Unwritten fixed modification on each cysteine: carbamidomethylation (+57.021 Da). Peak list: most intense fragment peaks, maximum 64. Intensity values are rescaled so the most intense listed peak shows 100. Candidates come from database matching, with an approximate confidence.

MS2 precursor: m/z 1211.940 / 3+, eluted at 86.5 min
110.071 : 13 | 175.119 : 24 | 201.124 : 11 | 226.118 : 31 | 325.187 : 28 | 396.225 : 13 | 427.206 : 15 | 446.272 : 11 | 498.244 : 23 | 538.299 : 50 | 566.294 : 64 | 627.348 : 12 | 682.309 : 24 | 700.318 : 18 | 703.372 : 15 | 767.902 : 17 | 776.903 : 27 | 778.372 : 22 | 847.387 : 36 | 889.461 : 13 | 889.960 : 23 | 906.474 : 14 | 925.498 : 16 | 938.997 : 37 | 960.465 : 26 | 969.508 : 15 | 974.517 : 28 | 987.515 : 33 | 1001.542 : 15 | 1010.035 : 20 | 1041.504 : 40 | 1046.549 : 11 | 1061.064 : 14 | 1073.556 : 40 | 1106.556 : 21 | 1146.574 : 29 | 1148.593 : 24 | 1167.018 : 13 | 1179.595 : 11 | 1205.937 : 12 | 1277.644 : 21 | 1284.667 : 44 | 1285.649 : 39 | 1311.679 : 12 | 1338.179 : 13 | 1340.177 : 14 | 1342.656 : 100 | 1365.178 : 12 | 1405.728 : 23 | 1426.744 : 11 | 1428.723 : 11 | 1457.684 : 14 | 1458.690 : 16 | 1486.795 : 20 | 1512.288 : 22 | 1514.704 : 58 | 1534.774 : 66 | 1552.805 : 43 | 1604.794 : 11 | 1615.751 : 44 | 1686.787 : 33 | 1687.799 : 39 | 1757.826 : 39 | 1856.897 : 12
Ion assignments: 110.071 imm. H, 175.119 y1, 201.124 b2, 226.118 int. PQ, 325.187 int. PQV, 396.225 int. PQVA, 427.206 y3, 498.244 y4, 538.299 a5, 566.294 b5, 682.309 y5-H2O, 700.318 y5, 703.372 b12++, 767.902 b13-H2O++, 776.903 b13++, 778.372 b7, 847.387 y6, 889.461 b15++, 889.960 b15++ isotope, 906.474 b8, 938.997 b16++, 960.465 y7, 974.517 b17++, 1001.542 b9-H2O, 1010.035 b18++, 1041.504 y19++, 1073.556 y8, 1146.574 b21++, 1148.593 b10, 1205.937 prec-H2O+++, 1277.644 b11, 1342.656 y11, 1405.728 b12, 1428.723 y25++, 1457.684 y12, 1458.690 y12 isotope, 1514.704 y13, 1534.774 y27++, 1552.805 b13, 1615.751 y14, 1686.787 y15, 1687.799 y15 isotope, 1757.826 y16, 1856.897 y17
Possible sequences:
  VTVEHPDKLEEKFPQVAATGDGPDIIFW[Oxidation]AHDR	high, 90%
Modifications: oxidation on W28 | Chemical formula: C164H245N43O51 | Intensity explained: 78% | Bonds covered: 22 of 31 | Source protein: Maltose/maltodextrin-binding periplasmic protein (malE, P0AEX9) | Location: 61-92 | Observed mass: 3632.798 Da

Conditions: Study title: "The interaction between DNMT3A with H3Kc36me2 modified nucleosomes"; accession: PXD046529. Species sampled: Homo sapiens. Recorded for this sample: material: recombinant DNMT3A1 (1-427) in complex with H3Kc36me2 nucleosomes; treatment: EDC/sulfo-NHS cross-linking; extract: gel bands above DNMT3A1 1-427, tryptic digest. Proteins were subjected to digestion with trypsin. The spectra were recorded on Orbitrap Fusion Lumos.